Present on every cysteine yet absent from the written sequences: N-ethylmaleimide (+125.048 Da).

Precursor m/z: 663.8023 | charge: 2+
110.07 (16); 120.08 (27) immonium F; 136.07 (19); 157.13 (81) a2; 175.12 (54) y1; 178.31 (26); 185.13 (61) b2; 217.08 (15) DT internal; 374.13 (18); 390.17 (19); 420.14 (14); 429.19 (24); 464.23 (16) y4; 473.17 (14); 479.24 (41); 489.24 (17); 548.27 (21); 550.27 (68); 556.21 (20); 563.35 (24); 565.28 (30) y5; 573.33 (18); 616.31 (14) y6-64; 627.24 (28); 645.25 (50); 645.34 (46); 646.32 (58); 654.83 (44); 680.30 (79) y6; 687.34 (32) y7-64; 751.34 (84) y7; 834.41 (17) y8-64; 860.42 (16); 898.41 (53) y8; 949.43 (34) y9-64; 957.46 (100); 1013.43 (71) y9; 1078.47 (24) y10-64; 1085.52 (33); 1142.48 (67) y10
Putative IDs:
* ALEDFADTM(ox)AAR (prob. 0.99)
Calculated monoisotopic mass: 1325.5922 Da | Precursor mass error: -1.6 ppm | Intensity explained: 51% | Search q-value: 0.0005 | Precursor neutral mass: 1325.590 Da

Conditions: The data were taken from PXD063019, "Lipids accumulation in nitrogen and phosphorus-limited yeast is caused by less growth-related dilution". The study's record names Yarrowia lipolytica and Rhodotorula toruloides. Conditions of this sample: strain: IFO0880; material: cells; method: label-free data-dependent acquisition, Orbitrap Fusion Lumos. enzyme=trypsin. Dissociation method: HCD.